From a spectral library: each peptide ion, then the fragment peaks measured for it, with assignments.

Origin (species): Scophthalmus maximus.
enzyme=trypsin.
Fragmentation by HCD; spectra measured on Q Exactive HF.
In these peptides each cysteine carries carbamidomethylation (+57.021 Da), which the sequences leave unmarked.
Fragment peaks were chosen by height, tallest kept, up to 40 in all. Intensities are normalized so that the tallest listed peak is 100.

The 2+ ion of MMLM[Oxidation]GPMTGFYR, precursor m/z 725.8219
110.071 [4]
120.081 [9] [imm(F)]
129.102 [5]
136.076 [5] [imm(Y)]
159.091 [4]
175.119 [9] [y1]
180.102 [19]
187.090 [17]
197.128 [5]
216.098 [3]
235.093 [30] [a2]
244.099 [6]
261.127 [7] [internal LM[Oxidation]]
263.088 [40] [b2]
338.178 [4]
376.172 [20] [b3]
392.166 [4] [internal MLM[Oxidation]]
506.240 [5] [y9-CH4SO 2+]
523.207 [5] [b4]
538.237 [7] [y9 2+]
542.272 [11] [y4]
562.781 [7] [y10-CH4SO 2+]
594.779 [7] [y10 2+]
596.335 [4]
643.319 [9] [y5]
693.822 [11] [precursor-CH4SO 2+]
717.414 [7]
774.356 [4] [y6]
854.514 [8]
871.412 [34] [y7]
878.464 [4]
928.434 [100] [y8]
969.538 [4]
1011.470 [17] [y9-CH4SO]
1075.470 [31] [y9]
1097.601 [4]
1124.553 [11] [y10-CH4SO]
1155.557 [4]
1188.555 [16] [y10]
1210.672 [4]
How sure: 99%